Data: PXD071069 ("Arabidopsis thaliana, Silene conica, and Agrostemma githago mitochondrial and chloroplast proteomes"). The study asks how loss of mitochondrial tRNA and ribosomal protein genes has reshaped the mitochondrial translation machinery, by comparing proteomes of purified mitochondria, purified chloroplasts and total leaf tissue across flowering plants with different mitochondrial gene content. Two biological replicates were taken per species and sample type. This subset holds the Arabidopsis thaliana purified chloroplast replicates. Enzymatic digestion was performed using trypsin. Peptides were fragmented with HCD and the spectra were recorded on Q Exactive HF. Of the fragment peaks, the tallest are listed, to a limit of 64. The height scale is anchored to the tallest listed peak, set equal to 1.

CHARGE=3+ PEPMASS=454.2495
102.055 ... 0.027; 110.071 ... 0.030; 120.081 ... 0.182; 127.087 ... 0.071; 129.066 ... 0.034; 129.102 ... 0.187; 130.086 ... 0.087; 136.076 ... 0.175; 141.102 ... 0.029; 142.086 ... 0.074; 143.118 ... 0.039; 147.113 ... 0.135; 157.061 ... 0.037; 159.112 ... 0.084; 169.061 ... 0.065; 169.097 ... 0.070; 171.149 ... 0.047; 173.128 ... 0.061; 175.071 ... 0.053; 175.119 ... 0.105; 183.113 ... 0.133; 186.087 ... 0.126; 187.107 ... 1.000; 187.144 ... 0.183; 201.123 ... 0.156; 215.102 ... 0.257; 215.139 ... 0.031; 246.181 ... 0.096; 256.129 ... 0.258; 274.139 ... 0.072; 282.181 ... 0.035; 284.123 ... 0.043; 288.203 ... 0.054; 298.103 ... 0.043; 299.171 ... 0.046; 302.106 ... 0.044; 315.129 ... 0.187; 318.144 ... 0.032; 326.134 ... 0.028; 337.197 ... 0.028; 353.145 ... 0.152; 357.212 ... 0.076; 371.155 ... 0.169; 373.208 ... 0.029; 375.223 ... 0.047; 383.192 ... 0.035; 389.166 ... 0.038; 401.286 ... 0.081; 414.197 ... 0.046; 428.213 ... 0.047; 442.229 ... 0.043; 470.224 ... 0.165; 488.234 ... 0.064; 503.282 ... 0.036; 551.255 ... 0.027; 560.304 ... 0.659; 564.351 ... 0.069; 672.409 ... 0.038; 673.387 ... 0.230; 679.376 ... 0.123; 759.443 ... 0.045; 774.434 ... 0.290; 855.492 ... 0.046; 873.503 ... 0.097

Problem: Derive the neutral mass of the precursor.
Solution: The m/z less the proton mass (1.00728), all multiplied by 3, is 1359.727 Da.

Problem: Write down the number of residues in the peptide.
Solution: A total of 13 residues.

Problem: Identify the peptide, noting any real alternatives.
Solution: DVSSVVTIGQEVK
Chance of being right: 99%

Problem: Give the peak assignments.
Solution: y1 (147.113) | y2 (246.181) | y3 (375.223) | y4 (503.282) | y5 (560.304) | y6 (673.387) | y6++ (337.197) | y7 (774.434) | y8 (873.503) | b2 (215.102) | b4 (389.166) | b5 (488.234) | y1-H2O (129.102) | y1-NH3 (130.086) | y3-H2O (357.212) | y8-H2O (855.492) | b3-H2O (284.123) | b4-H2O (371.155) | b5-H2O (470.224) | a2 (187.107) | a3 (274.139) | int(SS-H2O) (157.061) | int(VT-CO) (173.128) | int(SS) (175.071) | int(VT-H2O) (183.113) | int(GQ) (186.087) | int(TI-CO) (187.144) | int(VT) (201.123) | int(TI) (215.139) | int(IGQ) (299.171) | int(GQE) (315.129) | int(VSSV) (373.208) | int(GQEV) (414.197) | int(IGQE) (428.213) | immonium E (102.055)

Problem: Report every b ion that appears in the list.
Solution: b2, b4 and b5.